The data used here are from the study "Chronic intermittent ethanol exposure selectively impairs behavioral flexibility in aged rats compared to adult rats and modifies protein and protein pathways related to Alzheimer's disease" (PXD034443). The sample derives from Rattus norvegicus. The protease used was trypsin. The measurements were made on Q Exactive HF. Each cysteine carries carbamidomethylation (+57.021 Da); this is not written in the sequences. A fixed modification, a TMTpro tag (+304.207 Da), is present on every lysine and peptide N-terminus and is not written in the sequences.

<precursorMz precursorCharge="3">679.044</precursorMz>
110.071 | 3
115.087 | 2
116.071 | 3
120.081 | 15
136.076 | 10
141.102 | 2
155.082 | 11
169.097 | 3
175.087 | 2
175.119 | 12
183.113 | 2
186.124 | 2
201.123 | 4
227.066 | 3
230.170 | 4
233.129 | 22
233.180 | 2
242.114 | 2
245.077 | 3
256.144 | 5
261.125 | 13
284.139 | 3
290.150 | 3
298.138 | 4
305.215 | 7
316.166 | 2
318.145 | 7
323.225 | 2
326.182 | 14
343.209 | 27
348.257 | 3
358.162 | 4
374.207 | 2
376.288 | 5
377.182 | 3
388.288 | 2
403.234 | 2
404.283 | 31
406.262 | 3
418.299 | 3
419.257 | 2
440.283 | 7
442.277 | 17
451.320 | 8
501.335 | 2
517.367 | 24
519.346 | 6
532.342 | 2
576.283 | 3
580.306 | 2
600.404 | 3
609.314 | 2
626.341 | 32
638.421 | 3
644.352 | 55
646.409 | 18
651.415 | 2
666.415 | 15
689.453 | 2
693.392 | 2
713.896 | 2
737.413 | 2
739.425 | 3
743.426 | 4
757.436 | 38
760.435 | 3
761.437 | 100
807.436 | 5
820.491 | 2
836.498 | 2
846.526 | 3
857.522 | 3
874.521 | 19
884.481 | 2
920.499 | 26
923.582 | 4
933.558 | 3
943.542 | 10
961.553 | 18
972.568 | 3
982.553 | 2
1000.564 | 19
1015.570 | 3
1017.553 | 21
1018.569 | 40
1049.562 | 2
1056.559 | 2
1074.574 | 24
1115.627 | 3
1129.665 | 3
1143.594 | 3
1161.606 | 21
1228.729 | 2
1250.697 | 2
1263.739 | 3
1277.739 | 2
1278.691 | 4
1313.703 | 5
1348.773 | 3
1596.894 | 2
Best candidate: VIEDLSGPYIW[+15.9949]VPAR
P(correct): 90%
Calculated mass: 2034.1111 Da; Matched intensity: 76%; Bonds covered: 13 of 14; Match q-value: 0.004; Measured neutral mass: 2034.110 Da; Stretches of unproven order: P13-A14
Matched peaks: b4 at 761.437, y5 at 644.352, b7 at 1018.569, y6 at 757.436, b1 at 404.283, y3 at 343.209, y7 at 920.499, b2 at 517.367, y9 at 1074.574, int(PY-CO) at 233.129, y8 at 1017.553, y10 at 1161.606, b5 at 874.521, b7-H2O at 1000.564, b3 at 646.409, b6 at 961.553, y4 at 442.277, y3-NH3 at 326.182, int(PY) at 261.125, y1 at 175.119, int(GP) at 155.082, b6-H2O at 943.542, immonium Y at 136.076, int(GPY) at 318.145, whole tag at 305.215, a1 at 376.288, int(LS) at 201.123, b4-H2O at 743.426, b9 at 1278.691, int(IED) at 358.162, a5 at 846.526, a6 at 933.558, int(ED) at 245.077, int(PYIW[+15.9949]) at 576.283, int(PA) at 169.097, y10-H2O at 1143.594, int(ED-H2O) at 227.066, b8 at 1115.627, a9 at 1250.697, int(SGP) at 242.114, int(PYI) at 374.207, int(LS-H2O) at 183.113, int(IW[+15.9949]) at 316.166, int(PA-CO) at 141.102